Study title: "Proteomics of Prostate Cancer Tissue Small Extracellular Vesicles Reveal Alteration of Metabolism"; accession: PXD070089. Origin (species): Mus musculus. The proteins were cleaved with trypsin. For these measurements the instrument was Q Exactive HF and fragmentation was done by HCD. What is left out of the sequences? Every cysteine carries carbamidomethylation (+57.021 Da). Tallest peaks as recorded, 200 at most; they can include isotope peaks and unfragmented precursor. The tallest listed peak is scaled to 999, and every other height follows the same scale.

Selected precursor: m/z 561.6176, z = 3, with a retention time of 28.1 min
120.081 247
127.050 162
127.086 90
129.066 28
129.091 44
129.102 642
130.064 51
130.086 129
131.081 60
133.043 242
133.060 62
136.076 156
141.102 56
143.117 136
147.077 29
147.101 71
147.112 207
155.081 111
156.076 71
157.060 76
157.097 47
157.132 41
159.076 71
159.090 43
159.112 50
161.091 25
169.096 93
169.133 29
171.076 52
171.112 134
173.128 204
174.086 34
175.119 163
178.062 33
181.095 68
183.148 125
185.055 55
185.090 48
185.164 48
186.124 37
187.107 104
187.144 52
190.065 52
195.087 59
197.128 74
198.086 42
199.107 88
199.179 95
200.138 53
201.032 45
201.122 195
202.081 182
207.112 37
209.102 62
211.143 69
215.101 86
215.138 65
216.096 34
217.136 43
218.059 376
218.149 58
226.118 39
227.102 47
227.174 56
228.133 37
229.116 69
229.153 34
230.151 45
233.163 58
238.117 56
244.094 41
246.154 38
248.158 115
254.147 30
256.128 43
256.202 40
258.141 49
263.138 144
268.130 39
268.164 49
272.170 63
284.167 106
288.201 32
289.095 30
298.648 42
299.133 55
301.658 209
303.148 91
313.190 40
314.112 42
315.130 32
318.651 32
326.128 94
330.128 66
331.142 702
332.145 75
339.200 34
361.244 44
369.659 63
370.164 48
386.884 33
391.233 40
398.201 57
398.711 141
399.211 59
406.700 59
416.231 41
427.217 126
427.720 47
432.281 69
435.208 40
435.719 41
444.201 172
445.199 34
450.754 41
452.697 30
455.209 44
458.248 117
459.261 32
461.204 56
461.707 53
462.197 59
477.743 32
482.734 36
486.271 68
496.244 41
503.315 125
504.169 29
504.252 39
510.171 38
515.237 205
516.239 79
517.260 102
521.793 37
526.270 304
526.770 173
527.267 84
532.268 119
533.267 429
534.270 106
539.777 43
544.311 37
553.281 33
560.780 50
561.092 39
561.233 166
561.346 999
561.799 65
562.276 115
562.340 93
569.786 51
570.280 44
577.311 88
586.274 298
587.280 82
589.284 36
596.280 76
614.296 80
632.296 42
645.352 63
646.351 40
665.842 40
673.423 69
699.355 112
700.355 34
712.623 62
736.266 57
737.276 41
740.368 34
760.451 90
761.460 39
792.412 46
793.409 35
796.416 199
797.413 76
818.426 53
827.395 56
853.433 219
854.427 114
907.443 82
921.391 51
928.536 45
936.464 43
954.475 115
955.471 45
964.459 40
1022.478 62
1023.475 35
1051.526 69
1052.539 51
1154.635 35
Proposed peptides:
#1 CGLITSPTGPLAACHK (prob. 0.50)
#2 CGLLTSPTGPLAACHK (prob. 0.50)
Measured neutral mass: 1681.831 Da
Explained peaks, taking the likeliest candidate:
129.102 y1-H2O
130.086 y1-NH3
133.043 a1
147.112 y1
190.065 a2
218.059 b2
238.117 PTG-H2O internal
256.128 PTG internal
268.164 GPL internal
284.167 y2
303.148 a3
331.142 b3
332.145 b3 13C
339.200 GPLA internal
398.711 y7++
399.211 y7++ 13C
427.217 y8++
427.720 y8++ 13C
444.201 y3
477.743 y9++
515.237 y4
516.239 y4 13C
517.260 y10-H2O++
526.270 y10++
526.770 y10++ 13C
527.267 y10++ 13C2
569.786 y11++
586.274 y5
587.280 y5 13C
614.296 b6-H2O
632.296 b6
699.355 y6
700.355 y6 13C
796.416 y7
797.413 y7 13C
853.433 y8
936.464 y9-H2O
954.475 y9
955.471 y9 13C
1051.526 y10